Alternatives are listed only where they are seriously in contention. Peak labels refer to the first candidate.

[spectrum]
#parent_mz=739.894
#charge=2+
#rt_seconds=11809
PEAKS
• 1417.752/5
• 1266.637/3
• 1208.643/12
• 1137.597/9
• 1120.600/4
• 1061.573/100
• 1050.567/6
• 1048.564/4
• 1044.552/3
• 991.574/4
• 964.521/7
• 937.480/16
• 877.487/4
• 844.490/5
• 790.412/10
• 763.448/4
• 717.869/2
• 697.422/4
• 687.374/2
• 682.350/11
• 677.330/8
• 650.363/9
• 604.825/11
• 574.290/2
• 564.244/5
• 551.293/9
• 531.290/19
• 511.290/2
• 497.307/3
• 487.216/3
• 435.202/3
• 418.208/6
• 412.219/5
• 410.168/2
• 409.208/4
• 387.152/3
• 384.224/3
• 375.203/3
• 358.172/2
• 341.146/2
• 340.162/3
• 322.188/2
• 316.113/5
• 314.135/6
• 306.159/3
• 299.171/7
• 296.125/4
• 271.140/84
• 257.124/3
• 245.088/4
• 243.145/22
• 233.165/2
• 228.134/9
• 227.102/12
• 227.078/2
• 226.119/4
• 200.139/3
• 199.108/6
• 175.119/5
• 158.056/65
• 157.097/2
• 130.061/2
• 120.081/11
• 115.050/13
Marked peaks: 120.08 F immonium, 130.06 a1+, 158.06 b1+, 175.12 y1+, 200.14 int. NL-CO, 228.13 int. NL, 243.15 a2+, 271.14 b2+, 322.19 y2+, 412.22 int. PSNL, 418.21 b3+, 511.29 int. PSNLV, 531.29 y10++, 551.29 y5+, 604.83 y11++, 650.36 y6+, 763.45 y7+, 877.49 y8+, 964.52 y9+, 1044.55 y10-NH3+, 1061.57 y10+, 1208.64 y11+
Sequence: (+43.01)-NIFPSNLVSAAFR
Certainty: secure
PTMs: carbamylation on the N-terminus
Share of listed intensity explained: 66%
Organism: Homo sapiens

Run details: Organism: Homo sapiens. The sample: material: cells; strain: 143B.TK- and its rho0 derivative (mixed); method: SILAC labelling, Q Exactive; silac mix: rho0 cells versus parental 143B.TK- cells. The protease used was trypsin. Fragmentation method: HCD.